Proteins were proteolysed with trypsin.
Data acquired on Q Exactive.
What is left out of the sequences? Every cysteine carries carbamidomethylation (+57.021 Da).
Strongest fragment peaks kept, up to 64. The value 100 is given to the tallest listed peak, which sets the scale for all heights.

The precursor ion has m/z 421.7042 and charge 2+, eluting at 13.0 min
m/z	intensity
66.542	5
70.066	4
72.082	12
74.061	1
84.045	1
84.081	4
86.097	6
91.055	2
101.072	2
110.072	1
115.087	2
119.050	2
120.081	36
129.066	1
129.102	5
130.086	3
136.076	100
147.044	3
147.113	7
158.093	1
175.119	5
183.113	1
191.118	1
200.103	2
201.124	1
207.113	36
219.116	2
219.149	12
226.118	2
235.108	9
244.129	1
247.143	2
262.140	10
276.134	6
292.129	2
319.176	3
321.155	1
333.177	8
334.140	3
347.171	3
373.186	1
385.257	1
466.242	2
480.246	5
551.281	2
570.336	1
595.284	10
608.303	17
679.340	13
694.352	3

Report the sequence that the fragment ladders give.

Converting the precursor at m/z 421.7042 (2+) to neutral mass gives 841.394 Da.

The y series goes from the C-terminus, and its starting value is water plus a proton (19.018):
y1 147.113: +128.095 = K
y2 262.140: +115.027 = D
y3 333.177: +71.037 = A
y4 480.246: +147.069 = F
y5 551.281: +71.035 = A
y6 608.303: +57.022 = G
y7 679.340: +71.037 = A
What remains between the final y ion and the whole peptide (MH+)? 163.06 = Y

With a proton (1.007) as the starting point, the b ladder from the N-terminus reads:
b2 235.108: +234.101 = a gap (could be A + Y, or F + S, or H + P, in either order)
b3 292.129: +57.021 = G

YAGAFADK matches; calculated mass 841.397 Da.

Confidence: 99%
Labelled peaks: K-NH3 immonium 84.081, int(AG-CO) 101.072, F immonium 120.081, int(AG) 129.066, y1-H2O 129.102, y1-NH3 130.086, Y immonium 136.076, y1 147.113, int(AGA) 200.103, a2 207.113, b2 235.108, y2-H2O 244.129, y2 262.140, int(GAF) 276.134, b3 292.129, y3 333.177, int(FAD) 334.140, int(AGAF) 347.171, y4 480.246, y5 551.281, y6 608.303, y7 679.340